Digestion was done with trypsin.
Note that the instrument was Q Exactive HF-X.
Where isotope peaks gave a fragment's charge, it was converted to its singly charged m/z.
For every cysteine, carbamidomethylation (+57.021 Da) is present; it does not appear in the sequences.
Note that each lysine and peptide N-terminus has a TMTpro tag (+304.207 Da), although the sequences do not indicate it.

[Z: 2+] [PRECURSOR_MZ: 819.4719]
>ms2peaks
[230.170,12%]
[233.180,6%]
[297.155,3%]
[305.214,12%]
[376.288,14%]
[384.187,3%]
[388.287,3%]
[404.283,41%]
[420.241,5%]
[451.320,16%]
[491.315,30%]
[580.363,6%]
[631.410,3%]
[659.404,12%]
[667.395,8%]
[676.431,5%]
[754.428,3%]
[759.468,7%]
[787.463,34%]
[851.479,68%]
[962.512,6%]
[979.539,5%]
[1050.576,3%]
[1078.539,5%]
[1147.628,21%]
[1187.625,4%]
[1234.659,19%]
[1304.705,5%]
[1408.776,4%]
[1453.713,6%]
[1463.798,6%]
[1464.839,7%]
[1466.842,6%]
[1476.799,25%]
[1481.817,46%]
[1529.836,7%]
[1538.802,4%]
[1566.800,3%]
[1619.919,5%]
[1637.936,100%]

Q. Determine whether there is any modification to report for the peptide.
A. None.

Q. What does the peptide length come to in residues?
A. 10 residues in total.

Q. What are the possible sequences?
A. VSPAQPSSEK (prob. 0.99)

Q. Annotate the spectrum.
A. 297.155 PAQ internal | 305.214 cleaved tag | 376.288 a1 | 384.187 SPAQ internal | 404.283 b1 | 451.320 y1 | 491.315 b2 | 580.363 y2 | 631.410 a4 | 659.404 b4 | 667.395 y3 | 754.428 y4 | 759.468 a5 | 787.463 b5 | 851.479 y5 | 962.512 y6-17 | 979.539 y6 | 1050.576 y7 | 1147.628 y8 | 1187.625 b9 | 1234.659 y9 | 1637.936 parent

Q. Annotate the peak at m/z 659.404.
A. Peak m/z 659.404 -> b4: the first 4 residues (VSPA), charge 1+.

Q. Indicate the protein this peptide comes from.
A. Sequestosome-1 (SQSTM1, A0A9F2R8J7), residues 204 to 213.

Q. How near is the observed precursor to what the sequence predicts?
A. The calculated m/z comes out at 819.4713, for an error of +0.7 ppm.